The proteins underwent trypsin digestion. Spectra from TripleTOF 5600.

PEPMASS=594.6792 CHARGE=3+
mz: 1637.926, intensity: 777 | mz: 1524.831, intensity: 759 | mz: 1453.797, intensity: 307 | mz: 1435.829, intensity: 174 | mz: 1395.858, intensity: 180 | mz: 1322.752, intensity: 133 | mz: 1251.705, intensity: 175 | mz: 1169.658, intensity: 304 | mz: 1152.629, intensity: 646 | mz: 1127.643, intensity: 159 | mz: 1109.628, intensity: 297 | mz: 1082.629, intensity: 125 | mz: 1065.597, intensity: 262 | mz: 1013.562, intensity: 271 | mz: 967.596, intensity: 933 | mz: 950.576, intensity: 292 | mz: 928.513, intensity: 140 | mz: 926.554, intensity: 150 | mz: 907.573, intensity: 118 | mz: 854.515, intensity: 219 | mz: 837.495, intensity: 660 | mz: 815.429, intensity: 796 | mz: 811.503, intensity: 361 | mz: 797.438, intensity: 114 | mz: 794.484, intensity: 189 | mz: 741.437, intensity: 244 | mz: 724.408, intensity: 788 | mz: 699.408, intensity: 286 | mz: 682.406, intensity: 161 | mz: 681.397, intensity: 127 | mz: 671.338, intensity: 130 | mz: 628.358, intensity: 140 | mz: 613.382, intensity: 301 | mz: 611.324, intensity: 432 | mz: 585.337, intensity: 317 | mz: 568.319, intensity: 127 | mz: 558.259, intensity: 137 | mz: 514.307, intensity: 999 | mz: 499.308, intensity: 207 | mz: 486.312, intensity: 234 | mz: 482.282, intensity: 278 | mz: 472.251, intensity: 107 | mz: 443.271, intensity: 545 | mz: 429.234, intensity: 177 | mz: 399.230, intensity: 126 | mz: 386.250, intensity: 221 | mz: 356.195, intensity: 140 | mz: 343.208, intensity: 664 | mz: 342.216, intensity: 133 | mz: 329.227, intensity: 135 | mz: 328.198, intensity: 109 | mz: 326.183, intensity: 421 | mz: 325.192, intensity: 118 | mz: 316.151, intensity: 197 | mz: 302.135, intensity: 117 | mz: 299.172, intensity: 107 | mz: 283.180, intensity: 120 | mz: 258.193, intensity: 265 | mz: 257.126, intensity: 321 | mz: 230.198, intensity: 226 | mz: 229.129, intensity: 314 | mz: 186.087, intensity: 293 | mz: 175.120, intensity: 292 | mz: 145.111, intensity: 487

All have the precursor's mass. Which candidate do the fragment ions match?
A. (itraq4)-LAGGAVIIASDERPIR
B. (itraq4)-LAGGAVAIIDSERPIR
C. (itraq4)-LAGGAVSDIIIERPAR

Option C. b and y ions that find a matching peak: 13 for A, 12 for B and 20 for C.

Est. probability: 0.99
Labelled peaks:
175.120  y1 +R
343.208  y3 +PA
499.308  y4 +R
628.358  y5 +E
741.437  y6 +I
854.515  y7 +I
967.596  y8 +I
1082.629  y9 +D
1169.658  y10 +S
585.337  y10++
1453.797  y14
1524.831  y15 +A
258.193  b1 +(itraq4)-L
329.227  b2 +A
386.250  b3 +G
443.271  b4 +G
514.307  b5 +A
613.382  b6 +V
815.429  b8 +SD
928.513  b9 +I
229.129  y2-NH3
326.183  y3-NH3
482.282  y4-NH3
611.324  y5-NH3
724.408  y6-NH3
837.495  y7-NH3
950.576  y8-NH3
1065.597  y9-NH3
1152.629  y10-NH3
1251.705  y11-NH3
1322.752  y12-NH3
1435.829  y14-H2O
682.406  b7-H2O
797.438  b8-H2O
230.198  a1
486.312  a5
186.087  internal AGG
302.135  internal VSD
316.151  internal SDI
399.230  internal IER
429.234  internal SDII